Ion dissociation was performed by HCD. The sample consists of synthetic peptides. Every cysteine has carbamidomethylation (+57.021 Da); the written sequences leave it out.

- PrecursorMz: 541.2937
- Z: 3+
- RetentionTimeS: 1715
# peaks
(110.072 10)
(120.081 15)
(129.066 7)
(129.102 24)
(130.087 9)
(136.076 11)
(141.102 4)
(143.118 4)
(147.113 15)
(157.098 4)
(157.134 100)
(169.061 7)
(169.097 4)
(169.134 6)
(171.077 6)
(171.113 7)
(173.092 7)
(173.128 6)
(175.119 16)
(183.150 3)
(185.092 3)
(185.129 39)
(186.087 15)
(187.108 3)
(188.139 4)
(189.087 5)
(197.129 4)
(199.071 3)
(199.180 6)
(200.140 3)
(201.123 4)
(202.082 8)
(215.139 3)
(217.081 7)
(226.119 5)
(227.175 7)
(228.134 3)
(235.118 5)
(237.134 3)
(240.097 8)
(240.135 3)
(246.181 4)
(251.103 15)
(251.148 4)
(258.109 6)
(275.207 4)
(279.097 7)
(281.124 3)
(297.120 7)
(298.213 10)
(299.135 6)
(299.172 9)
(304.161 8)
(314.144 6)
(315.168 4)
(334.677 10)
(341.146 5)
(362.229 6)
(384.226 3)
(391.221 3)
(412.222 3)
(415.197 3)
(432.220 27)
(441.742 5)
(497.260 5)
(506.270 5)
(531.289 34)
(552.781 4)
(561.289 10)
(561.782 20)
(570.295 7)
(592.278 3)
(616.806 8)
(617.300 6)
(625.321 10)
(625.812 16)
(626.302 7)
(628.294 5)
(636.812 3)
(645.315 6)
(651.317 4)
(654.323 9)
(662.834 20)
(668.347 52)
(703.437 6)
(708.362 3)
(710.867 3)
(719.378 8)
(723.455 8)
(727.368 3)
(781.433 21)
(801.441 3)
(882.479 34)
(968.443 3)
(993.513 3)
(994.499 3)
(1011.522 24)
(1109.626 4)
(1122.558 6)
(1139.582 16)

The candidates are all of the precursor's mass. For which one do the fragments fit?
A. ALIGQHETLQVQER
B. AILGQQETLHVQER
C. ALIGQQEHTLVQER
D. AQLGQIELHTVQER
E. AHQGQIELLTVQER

The peptide is AILGQQETLHVQER (B). The b and y ion matches total 10 for A, 18 for B, 14 for C, 8 for D and 4 for E.

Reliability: confident
Peaks accounted for: 157.13 = a2, 668.35 = y5, 185.13 = b2, 882.48 = y7, 531.29 = y4, 432.22 = y3, 1011.52 = y8, 781.43 = y6, 561.78 = y9-NH3++, 662.83 = y11++, 1139.58 = y9, 625.81 = y10-NH3++, 175.12 = y1, 186.09 = internal-GQ, 625.32 = y10-H2O++, 334.68 = y5++, 110.07 = immonium H, 561.29 = y9-H2O++, 298.21 = b3, 299.17 = internal-LGQ, 654.32 = y11-NH3++, 240.10 = internal-QE-H2O, 304.16 = y2, 719.38 = y12++, 227.18 = internal-IL, 570.30 = y9++, 171.11 = internal-LG, 1122.56 = y9-NH3, 314.14 = internal-GQQ, 199.18 = internal-IL-CO, 258.11 = internal-QE, 506.27 = y8++, 441.74 = y7++, 497.26 = y8-H2O++, 197.13 = internal-TL-H2O, 651.32 = y5-NH3, 143.12 = internal-LG-CO, 415.20 = y3-NH3, 200.14 = internal-VQ-CO, 710.87 = y12-NH3++, 993.51 = y8-H2O, 228.13 = internal-VQ, 994.50 = y8-NH3, 215.14 = internal-TL, 391.22 = y6++, 237.13 = internal-HV